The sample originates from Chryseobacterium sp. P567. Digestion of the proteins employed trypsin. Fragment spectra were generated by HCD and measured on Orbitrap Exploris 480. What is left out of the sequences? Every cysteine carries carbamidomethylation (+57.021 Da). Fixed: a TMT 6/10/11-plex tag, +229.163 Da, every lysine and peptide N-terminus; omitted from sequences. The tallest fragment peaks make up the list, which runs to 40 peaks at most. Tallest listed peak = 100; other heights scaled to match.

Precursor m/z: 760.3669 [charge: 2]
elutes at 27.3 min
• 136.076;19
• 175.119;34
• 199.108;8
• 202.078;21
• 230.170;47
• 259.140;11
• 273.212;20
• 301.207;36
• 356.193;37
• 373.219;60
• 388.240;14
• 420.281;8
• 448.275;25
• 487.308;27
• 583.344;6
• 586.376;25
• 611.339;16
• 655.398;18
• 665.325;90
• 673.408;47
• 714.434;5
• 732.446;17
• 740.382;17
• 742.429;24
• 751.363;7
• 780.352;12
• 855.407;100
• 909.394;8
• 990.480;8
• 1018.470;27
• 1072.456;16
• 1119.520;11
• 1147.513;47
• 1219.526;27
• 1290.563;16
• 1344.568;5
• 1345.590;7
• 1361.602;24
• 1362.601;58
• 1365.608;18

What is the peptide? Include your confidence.
* AFYEDYEPTR (very strong)

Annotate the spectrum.
Y immonium at 136.076; y1 at 175.119; int(PT) at 199.108; whole tag at 230.170; y2-NH3 at 259.140; a1 at 273.212; b1 at 301.207; y3-NH3 at 356.193; y3 at 373.219; a2 at 420.281; b2 at 448.275; a3 at 583.344; b3 at 611.339; y5 at 665.325; b4 at 740.382; parent-H2O(2+) at 751.363; y6 at 780.352; b5 at 855.407; y7 at 909.394; a6 at 990.480; b6 at 1018.470; y8 at 1072.456; a7 at 1119.520; b7 at 1147.513; y9 at 1219.526

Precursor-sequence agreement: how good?
From the calculated m/z, 760.3670, an error of -0.1 ppm follows.

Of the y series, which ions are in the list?
y1, y3, y5, y6, y7, y8 and y9.